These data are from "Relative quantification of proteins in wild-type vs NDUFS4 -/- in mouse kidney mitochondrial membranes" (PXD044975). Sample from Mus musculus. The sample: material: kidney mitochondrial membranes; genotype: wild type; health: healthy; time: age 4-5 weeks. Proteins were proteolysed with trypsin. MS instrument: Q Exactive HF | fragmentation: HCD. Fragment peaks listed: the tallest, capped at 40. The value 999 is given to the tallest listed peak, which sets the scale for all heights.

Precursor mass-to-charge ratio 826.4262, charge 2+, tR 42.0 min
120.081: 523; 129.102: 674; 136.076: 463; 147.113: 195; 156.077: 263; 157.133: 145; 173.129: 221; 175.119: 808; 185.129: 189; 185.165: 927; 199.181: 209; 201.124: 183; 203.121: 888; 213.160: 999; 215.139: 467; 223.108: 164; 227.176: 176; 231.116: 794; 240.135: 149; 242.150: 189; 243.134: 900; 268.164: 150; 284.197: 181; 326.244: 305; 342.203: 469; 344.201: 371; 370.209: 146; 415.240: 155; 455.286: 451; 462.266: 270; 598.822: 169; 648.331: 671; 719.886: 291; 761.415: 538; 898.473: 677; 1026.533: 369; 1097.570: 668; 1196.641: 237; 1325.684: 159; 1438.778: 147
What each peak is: none made
Shortlist: unassigned
Observed mass: 1650.838 Da